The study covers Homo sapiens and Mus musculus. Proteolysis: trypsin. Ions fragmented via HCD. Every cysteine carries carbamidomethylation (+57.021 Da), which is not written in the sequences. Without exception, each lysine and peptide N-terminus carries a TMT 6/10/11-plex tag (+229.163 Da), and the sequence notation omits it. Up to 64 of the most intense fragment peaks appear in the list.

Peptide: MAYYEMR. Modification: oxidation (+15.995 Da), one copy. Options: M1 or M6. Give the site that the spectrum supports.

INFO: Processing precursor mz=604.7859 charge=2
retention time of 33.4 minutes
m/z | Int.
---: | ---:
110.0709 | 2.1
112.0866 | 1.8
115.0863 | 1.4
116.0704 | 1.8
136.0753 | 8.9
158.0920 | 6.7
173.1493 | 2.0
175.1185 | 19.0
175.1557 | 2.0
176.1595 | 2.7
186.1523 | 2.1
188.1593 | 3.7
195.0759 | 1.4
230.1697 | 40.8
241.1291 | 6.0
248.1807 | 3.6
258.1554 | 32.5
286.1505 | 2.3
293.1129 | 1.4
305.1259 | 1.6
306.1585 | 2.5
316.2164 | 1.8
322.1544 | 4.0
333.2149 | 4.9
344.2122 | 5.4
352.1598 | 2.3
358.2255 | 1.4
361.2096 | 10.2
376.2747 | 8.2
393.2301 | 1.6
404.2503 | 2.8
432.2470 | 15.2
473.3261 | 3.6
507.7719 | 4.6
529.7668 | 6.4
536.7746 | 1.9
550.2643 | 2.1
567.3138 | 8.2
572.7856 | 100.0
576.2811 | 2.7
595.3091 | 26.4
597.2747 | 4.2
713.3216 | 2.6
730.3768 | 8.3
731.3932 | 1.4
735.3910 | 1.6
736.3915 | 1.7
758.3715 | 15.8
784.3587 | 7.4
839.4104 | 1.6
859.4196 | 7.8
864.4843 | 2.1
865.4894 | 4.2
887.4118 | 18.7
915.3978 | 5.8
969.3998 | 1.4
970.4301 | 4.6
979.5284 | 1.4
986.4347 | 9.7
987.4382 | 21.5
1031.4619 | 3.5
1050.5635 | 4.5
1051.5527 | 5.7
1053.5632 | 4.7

M6 accounts for b3 at 595.3091, b4 at 758.3715 and b5 at 887.4118, which M1 cannot do. The modified residue is M6: MAYYEM[Oxidation]R.

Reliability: almost certain
Fragment matches:
175.1185	y1
322.1544	y2
361.2096	b1
432.2470	b2
595.3091	b3
758.3715	b4
887.4118	b5
158.0920	y1-NH3
258.1554	y2-CH4SO
305.1259	y2-NH3
550.2643	y4-CH4SO
713.3216	y5-CH4SO
784.3587	y6-CH4SO
333.2149	a1
404.2503	a2
567.3138	a3
730.3768	a4
859.4196	a5
572.7856	precursor-CH4SO(2+)
112.0866	imm R-NH3
136.0753	imm Y
230.1697	cleaved tag